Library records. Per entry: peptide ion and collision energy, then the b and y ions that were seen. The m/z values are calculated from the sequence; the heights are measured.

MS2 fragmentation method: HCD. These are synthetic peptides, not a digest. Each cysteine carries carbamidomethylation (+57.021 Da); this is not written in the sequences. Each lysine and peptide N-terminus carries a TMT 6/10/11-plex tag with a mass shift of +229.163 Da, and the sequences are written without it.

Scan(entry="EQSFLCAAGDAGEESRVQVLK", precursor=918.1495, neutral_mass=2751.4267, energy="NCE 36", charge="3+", mz=[359.213,376.276,486.332,487.271,489.360,529.848,574.303,588.428,594.369,658.890,687.401,716.487,721.372,722.920,780.433,808.944,815.555,834.456,844.462,879.981,959.996,969.447,994.487,1016.538,1058.688,1065.524,1083.010,1090.073,1132.544,1133.589,1136.561,1189.086,1193.582,1197.618,1308.609,1373.795,1379.646,1444.832,1616.880,1687.918,1694.753], height=[24,34,1,15,19,31,18,11,13,2,4,12,24,100,3,8,10,21,10,11,17,4,15,15,3,12,5,9,7,13,13,13,4,12,31,3,4,6,3,3,2], ion=["b1","y1","y6^2","b2","y2","y7^2","b3","y3","y8^2","y9^2","y10^2","y4","b4","y11^2","y12^2","y13^2","y5","b5","y14^2","y15^2","y16^2","b16^2","b6","y17^2","y7","b7","b18^2","y18^2","b19^2","y19^2","b8","b20^2","b9","y20^2","b10","y10","b11","y11","y13","y14","b14"])

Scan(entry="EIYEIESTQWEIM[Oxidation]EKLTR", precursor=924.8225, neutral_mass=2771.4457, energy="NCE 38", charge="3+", mz=[175.119,276.167,359.213,373.758,389.251,438.279,472.297,511.797,568.339,635.360,725.900,746.509,764.403,789.929,877.487,883.969,1006.529,1022.587,1093.562,1135.671,1194.609,1322.668,1508.747,1637.790], height=[43,11,86,31,11,9,57,3,6,37,6,11,100,3,51,6,46,3,14,3,6,14,3,3], ion=["y1","y2","b1","y4^2","y3","y5^2","b2","y6^2","y7^2","b3","y9^2","y4","b4","y10^2","b5","y12^2","b6","y6","b7","y7","b8","b9","b10","b11"])

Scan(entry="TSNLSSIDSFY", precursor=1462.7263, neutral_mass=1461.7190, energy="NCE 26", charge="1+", mz=[331.218,418.250,532.293,645.377,732.409,819.441,932.525,1047.552,1134.584,1281.652], height=[4,3,11,23,23,26,35,100,35,48], ion=["b1","b2","b3","b4","b5","b6","b7","b8","b9","b10"])

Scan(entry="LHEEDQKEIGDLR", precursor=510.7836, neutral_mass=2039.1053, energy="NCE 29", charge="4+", mz=[175.119,240.660,288.203,305.182,343.254,369.703,403.230,427.216,446.919,460.251,480.313,489.933,491.246,520.940,527.628,530.322,573.336,584.977,594.351,609.356,622.672,651.864,669.875,702.378,716.386,734.396,738.398,780.907,853.425], height=[11,27,65,39,14,49,2,55,66,54,46,100,22,3,19,45,29,46,45,7,2,77,9,25,50,12,2,22,6], ion=["y1","b2^2","y2","b3^2","b1","b4^2","y3","b5^2","b7^3","y4","b2","b8^3","b6^2","y11^3","b9^3","y7^2","y5","b11^3","y8^2","b3","b12^3","y9^2","b7^2","y6","y10^2","b8^2","b4","y11^2","b5"])

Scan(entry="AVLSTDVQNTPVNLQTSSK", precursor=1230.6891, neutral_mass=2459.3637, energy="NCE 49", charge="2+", mz=[301.207,376.276,400.276,463.308,513.360,550.340,600.392,651.387,701.440,779.446,816.466,915.535,1043.593], height=[100,9,63,7,27,6,11,6,3,2,40,3,2], ion=["b1","y1","b2","y2","b3","y3","b4","y4","b5","y5","b6","b7","b8"])

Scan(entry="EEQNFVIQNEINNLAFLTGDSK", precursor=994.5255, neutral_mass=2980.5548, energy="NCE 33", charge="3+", mz=[359.213,376.276,463.308,488.255,578.335,616.314,635.356,730.357,736.404,849.488,877.425,976.494,996.556,1067.593,1089.578,1180.677,1217.636,1294.720,1331.679,1408.763,1460.722,1573.806], height=[3,39,65,6,19,6,77,23,97,55,45,100,68,58,74,6,29,6,6,6,10,6], ion=["b1","y1","y2","b2","y3","b3","y4","b4","y5","y6","b5","b6","y7","y8","b7","y9","b8","y10","b9","y11","b10","b11"])

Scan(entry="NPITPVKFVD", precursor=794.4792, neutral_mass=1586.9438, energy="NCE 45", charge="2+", mz=[344.213,441.266,554.350,604.892,655.398,678.426,737.440,836.508,851.519,933.561,1034.608,1244.745], height=[100,31,21,5,18,1,12,2,2,15,4,2], ion=["b1","b2","b3","b7^2","b4","b8^2","y4","y5","b6","y6","y7","y9"])

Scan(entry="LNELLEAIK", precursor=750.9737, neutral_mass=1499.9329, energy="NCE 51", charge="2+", mz=[343.254,376.276,457.297,489.360,560.397,586.340,689.440,699.424,802.524,812.508,915.608,941.551,1012.588], height=[49,36,53,11,10,100,5,42,3,16,1,11,2], ion=["b1","y1","b2","y2","y3","b3","y4","b4","y5","b5","y6","b6","b7"])

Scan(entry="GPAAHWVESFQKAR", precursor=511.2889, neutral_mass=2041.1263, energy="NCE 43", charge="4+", mz=[175.119,246.156,287.192,332.192,366.240,384.244,425.232,439.774,455.282,474.766,483.290,526.319,539.288,547.811,597.346,603.414,663.378,690.385,731.473,849.457,878.541,948.525,965.573,1094.616,1193.684], height=[18,3,17,16,2,5,6,2,60,3,17,100,4,19,28,1,13,17,2,2,1,3,3,4,2], ion=["y1","y2","b1","b5^2","y4^2","b2","b6^2","y5^2","b3","b7^2","y6^2","b4","b8^2","y7^2","y8^2","y3","b5","y9^2","y4","b6","y5","b7","y6","y7","y8"])